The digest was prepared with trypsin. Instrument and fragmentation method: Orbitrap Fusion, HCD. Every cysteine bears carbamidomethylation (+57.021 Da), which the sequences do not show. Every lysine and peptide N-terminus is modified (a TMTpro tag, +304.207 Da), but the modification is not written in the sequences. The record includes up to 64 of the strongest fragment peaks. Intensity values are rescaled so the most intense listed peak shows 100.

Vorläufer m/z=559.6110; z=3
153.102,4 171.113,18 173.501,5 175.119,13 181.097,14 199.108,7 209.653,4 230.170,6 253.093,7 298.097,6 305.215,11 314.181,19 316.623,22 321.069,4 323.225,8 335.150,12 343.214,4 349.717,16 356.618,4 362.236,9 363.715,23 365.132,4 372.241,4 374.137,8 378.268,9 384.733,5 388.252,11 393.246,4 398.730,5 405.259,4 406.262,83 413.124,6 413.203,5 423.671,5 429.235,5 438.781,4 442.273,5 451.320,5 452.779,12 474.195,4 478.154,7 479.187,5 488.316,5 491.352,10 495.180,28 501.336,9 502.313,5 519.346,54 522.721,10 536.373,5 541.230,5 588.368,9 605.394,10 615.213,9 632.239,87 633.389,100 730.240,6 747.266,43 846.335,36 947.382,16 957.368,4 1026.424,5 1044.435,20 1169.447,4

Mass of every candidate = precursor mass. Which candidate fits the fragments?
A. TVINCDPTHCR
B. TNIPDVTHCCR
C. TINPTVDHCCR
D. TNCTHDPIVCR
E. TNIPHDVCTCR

It is C, TINPTVDHCCR.

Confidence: confident
Ions assigned: 171.113 [int PT-CO]; 175.119 [y1]; 181.097 [int PT-H2O]; 199.108 [int PT]; 253.093 [int DH]; 298.097 [int HC]; 305.215 [cleaved tag]; 316.623 [y4++]; 321.069 [int CC]; 335.150 [y2]; 365.132 [y5-H2O++]; 374.137 [y5++]; 378.268 [a1]; 406.262 [b1]; 413.124 [int DHC]; 413.203 [int PTVD]; 423.671 [y6++]; 474.195 [y7++]; 478.154 [y3-NH3]; 491.352 [a2]; 495.180 [y3]; 501.336 [b2-H2O]; 519.346 [b2]; 522.721 [y8++]; 605.394 [a3]; 615.213 [y4-NH3]; 632.239 [y4]; 633.389 [b3]; 730.240 [y5-NH3]; 747.266 [y5]; 846.335 [y6]; 947.382 [y7]; 1026.424 [y8-H2O]; 1044.435 [y8]